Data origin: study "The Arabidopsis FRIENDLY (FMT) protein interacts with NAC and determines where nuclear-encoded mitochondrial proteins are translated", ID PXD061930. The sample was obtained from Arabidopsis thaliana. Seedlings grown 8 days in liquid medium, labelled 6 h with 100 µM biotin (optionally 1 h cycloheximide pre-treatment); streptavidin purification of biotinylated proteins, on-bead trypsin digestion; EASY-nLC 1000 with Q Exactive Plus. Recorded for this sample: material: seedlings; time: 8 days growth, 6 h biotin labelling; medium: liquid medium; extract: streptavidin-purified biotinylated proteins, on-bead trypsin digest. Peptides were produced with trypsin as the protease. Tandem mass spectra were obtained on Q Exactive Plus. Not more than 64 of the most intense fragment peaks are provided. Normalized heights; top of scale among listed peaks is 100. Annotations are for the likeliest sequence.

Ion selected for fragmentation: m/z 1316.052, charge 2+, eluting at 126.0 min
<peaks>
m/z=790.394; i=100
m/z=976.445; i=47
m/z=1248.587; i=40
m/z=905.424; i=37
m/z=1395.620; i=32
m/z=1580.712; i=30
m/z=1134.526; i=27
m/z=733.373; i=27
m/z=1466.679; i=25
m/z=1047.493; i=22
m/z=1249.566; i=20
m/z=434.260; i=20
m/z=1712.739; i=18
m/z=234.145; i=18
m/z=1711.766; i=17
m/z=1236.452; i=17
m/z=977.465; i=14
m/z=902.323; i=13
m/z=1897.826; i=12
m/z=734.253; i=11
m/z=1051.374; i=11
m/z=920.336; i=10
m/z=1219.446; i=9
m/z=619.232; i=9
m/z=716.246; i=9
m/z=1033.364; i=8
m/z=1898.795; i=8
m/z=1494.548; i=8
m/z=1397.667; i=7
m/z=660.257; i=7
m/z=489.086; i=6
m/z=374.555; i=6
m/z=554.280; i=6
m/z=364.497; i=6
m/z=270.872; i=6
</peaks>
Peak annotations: 234.145 = y2, 434.260 = y4, 733.373 = y7, 790.394 = y8, 905.424 = y9, 976.445 = y10, 1047.493 = y11, 1134.526 = y12, 1248.587 = y13, 1395.620 = y14, 1466.679 = y15, 1580.712 = y16, 1711.766 = y17, 1897.826 = y18, 619.232 = b8, 734.253 = b9, 920.336 = b10, 1051.374 = b11, 1236.452 = b13, 716.246 = b9-H2O, 902.323 = b10-H2O, 1033.364 = b11-H2O, 1219.446 = b13-NH3
Likeliest peptide: ASGGSSGDDWMNAFNSAAN(deam)GPSDSLSK (99%)
Elemental formula: C107H159N31O45S
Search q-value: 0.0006
Precursor neutral mass: 2630.089 Da
Order not shown by the fragments: A1-D8, P21-D23, S24-L25, S26-K27